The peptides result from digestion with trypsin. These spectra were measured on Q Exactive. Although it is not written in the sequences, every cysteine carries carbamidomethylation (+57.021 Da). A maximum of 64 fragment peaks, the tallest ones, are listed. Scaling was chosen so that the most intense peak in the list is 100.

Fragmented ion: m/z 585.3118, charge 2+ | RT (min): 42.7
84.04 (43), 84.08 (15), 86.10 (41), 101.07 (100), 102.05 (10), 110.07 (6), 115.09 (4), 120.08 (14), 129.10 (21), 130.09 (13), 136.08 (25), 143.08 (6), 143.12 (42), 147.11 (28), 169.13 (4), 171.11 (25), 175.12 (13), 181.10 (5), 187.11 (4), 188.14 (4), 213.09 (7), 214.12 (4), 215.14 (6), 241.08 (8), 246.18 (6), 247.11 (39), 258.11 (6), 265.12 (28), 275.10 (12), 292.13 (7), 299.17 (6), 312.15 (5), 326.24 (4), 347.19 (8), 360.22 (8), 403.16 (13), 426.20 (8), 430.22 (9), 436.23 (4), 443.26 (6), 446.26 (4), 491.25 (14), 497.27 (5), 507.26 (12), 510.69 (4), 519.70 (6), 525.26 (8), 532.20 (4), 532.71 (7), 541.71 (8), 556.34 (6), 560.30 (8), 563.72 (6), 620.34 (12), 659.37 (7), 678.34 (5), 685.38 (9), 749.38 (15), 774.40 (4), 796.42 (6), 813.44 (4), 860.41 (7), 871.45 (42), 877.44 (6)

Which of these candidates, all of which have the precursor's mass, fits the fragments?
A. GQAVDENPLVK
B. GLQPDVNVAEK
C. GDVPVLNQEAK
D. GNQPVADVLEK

B, that is, GLQPDVNVAEK. Match counts for b and y ions: 2 for A, 10 for B, 2 for C and 1 for D.

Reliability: confident, 99%
Peaks accounted for: 101.07 Q immonium | 84.04 E-H2O immonium | 871.45 y8 | 143.12 a2 | 86.10 L/I immonium | 147.11 y1 | 171.11 b2 | 129.10 y1-H2O | 84.08 K-NH3 immonium | 491.25 y9-H2O^2 | 130.09 y1-NH3 | 102.05 E immonium | 426.20 PDVN internal | 525.26 PDVNV internal | 347.19 y3 | 560.30 y5 | 659.37 y6 | 877.44 b9-NH3 | 299.17 b3 | 312.15 PDV internal | 436.23 y8^2 | 446.26 y4 | 774.40 y7
Likely co-fragmented peptide: EYQELM[Oxidation]NVK, 2+, precursor 585.28. Ions: 246.18 y2 | 360.22 y3 | 507.26 y4 | 620.34 y5 | 749.38 y6